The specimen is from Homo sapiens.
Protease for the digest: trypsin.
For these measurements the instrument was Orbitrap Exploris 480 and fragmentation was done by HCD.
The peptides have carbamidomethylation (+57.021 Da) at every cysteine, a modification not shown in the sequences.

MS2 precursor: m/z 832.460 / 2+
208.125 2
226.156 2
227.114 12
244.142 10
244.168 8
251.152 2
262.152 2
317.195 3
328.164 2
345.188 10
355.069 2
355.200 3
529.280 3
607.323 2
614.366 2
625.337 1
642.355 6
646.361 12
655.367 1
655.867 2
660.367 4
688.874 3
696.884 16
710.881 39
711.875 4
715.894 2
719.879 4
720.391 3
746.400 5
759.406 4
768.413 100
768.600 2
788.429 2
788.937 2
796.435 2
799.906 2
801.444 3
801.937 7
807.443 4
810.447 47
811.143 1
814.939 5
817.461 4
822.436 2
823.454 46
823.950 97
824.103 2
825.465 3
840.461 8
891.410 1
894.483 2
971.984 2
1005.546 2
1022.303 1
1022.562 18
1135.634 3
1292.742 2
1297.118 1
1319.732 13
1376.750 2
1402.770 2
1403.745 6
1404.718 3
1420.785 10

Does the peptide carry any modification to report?
No, there is none to report.

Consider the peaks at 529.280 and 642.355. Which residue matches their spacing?
The observed gap, 113.075, agrees with the residue mass of leucine or isoleucine (L/I), 113.084.

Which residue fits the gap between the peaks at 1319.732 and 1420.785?
Gap: 101.053 | Match: threonine (T) | Residue mass: 101.048

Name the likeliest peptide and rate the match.
SRTPSLPTPPTREPK
ID confidence: 0.99
Not ruled out: n/a

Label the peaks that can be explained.
244.168 -> y2 +PK | 1022.562 -> y9 | 1135.634 -> y10 +L | 1319.732 -> y12 +PS | 660.367 -> y12^2 | 1420.785 -> y13 +T | 788.937 -> y14^2 +R | 244.142 -> b2 +SR | 345.188 -> b3 +T | 529.280 -> b5 +PS | 642.355 -> b6 +L | 840.461 -> b8 +PT | 646.361 -> b12^2 | 710.881 -> b13^2 +E | 759.406 -> b14^2 +P | 226.156 -> y2-H2O | 355.200 -> y3-H2O | 807.443 -> y7-NH3 | 1005.546 -> y9-NH3 | 227.114 -> b2-NH3 | 328.164 -> b3-NH3 | 625.337 -> b6-NH3 | 822.436 -> b8-H2O | 1402.770 -> b13-H2O | 1403.745 -> b13-NH3 | 317.195 -> a3 | 614.366 -> a6 | 823.454 -> precursor-H2O^2 | 823.950 -> precursor-NH3^2